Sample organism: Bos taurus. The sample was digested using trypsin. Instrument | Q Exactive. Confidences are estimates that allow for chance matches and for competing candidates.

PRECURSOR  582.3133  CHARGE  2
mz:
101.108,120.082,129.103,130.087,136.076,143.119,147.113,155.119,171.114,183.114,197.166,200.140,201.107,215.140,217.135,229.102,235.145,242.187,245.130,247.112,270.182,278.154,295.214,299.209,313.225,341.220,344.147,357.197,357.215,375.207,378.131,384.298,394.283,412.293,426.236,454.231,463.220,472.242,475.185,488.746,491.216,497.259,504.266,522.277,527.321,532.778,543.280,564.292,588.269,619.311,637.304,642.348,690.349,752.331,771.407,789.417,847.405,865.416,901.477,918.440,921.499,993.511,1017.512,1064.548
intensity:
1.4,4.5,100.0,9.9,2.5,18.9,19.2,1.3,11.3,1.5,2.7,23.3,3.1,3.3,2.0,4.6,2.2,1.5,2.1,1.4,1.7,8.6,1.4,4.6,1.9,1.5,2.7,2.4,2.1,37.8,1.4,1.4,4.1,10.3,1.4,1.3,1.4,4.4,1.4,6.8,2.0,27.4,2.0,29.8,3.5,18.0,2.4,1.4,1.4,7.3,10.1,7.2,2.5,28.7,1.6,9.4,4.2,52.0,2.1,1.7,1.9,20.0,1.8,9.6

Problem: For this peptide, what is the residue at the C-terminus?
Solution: The residue is lysine (K).

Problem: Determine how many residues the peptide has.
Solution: The peptide has 10 residues.

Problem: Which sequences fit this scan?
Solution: VAKLDDFPMK
P(correct): 99%

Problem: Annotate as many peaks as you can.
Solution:
imm. K 101.108
imm. F 120.082
y1-H2O 129.103
y1-NH3 130.087
a2 143.119
y1 147.113
b2 171.114
internal AK 200.140
internal PM-CO 201.107
internal FP-CO 217.135
internal PM 229.102
internal KL 242.187
internal FP 245.130
y2 278.154
b3 299.209
internal AKL 313.225
internal LDD 344.147
y3-H2O 357.197
internal KLD 357.215
y3 375.207
internal DDF 378.131
a4 384.298
b4-H2O 394.283
b4 412.293
internal KLDD 472.242
internal DDFP 475.185
y8-NH3^2 488.746
internal LDDF 491.216
y8^2 497.259
y4-H2O 504.266
y4 522.277
b5 527.321
y9^2 532.778
y5 637.304
b6 642.348
y6 752.331
b7-H2O 771.407
b7 789.417
y7-H2O 847.405
y7 865.416
y8 993.511
b9 1017.512
y9 1064.548